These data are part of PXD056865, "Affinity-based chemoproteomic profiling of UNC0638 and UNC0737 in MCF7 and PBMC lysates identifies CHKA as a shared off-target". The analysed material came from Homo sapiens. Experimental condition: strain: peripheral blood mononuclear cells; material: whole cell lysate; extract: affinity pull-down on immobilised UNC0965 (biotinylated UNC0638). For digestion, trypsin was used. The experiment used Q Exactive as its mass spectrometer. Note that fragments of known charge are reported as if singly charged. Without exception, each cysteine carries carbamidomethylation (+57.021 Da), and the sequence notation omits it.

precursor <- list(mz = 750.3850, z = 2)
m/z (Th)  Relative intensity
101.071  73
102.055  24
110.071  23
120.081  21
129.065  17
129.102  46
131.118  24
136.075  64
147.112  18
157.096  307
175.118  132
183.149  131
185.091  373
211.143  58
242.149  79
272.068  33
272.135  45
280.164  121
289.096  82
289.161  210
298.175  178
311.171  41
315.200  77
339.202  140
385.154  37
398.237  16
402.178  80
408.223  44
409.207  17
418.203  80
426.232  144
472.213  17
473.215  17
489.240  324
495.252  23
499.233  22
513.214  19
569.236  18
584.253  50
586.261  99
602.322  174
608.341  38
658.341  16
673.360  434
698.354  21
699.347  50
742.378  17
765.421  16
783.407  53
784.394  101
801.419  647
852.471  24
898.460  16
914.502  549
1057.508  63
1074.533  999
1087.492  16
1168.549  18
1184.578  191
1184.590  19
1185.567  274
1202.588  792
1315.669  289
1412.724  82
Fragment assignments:
y(1)	175.118
y(2)	289.161
y(3)	418.203
y(4)	489.240
y(5)	602.322
y(6)	673.360
y(7)	801.419
y(8)	914.502
y(9)	1074.533
y(10)	1202.588
y(11)	1315.669
y(11)^2	658.341
y(12)	1412.724
b(2)	185.091
b(3)	298.175
b(4)	426.232
b(5)	586.261
b(6)	699.347
y(2)-NH3	272.135
y(4)-NH3	472.213
y(7)-H2O	783.407
y(7)-NH3	784.394
y(9)-NH3	1057.508
y(10)-H2O	1184.578
y(10)-NH3	1185.567
y(12)-NH3^2	698.354
b(3)-H2O	280.164
b(4)-H2O	408.223
b(4)-NH3	409.207
b(5)-NH3	569.236
a(2)	157.096
a(4)	398.237
internal PI-CO	183.149
internal PI	211.143
internal IQ	242.149
internal QC	289.096
internal PIQ	339.202
internal IQC	402.178
internal CIQA	473.215
internal PIQC	499.233
immonium Q	101.071
immonium E	102.055
Top hit: SPIQCIQAIAENR
Match probability: 99%
Chemical formula: C62H106N20O21S | Monoisotopic mass: 1498.7562 Da | Backbone bonds with an ion: 12 of 12 | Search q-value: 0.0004 | Protein: Lactotransferrin (LTF, P02788) | Position in protein: 60-72 | Species: Homo sapiens | Stretches of unproven order: none